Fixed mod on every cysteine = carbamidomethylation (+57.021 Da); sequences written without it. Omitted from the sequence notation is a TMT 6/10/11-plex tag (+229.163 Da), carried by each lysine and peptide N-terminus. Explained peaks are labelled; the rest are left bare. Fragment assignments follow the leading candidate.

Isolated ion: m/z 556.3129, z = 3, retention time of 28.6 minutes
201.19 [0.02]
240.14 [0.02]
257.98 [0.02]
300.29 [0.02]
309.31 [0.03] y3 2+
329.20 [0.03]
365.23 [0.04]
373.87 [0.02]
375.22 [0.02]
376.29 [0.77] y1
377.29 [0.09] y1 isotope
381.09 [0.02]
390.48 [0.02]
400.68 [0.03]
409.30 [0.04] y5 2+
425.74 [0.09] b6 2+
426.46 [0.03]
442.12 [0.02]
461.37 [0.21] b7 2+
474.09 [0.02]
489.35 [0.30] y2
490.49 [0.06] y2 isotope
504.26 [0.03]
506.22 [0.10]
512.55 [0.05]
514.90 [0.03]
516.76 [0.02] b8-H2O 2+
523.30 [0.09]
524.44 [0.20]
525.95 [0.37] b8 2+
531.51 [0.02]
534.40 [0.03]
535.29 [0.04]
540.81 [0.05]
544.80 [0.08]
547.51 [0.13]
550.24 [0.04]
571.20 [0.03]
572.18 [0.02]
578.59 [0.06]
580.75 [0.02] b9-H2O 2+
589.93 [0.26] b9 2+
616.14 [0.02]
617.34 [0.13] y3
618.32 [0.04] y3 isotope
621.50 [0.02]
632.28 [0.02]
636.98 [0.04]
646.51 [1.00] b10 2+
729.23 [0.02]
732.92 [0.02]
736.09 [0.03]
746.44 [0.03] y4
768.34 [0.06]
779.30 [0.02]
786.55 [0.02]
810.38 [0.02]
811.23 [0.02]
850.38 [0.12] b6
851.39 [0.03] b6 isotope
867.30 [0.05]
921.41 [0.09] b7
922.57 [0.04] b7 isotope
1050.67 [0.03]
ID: PFM[Oxidation]TGAAEQIK, probability 0.98
Modifications: oxidation on M3; Molecular formula: C69[13C]8H125N15[15N]2O21S; Error: +0.2 ppm; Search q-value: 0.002; Residues whose order the peaks leave open: P1-A6

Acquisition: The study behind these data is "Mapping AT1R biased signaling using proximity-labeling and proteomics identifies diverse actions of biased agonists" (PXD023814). Sample: Homo sapiens. Sample conditions: material: cells (streptavidin-enriched proximity-labeled proteins); genotype: doxycycline-inducible AT1R-APEX overexpression; extract: biotin-streptavidin enrichment; method: TMT multiplexed labeling, Orbitrap. The peptides result from digestion with trypsin. Peptide fragmentation: CID. Expect fragment mass errors of up to 0.5 m/z.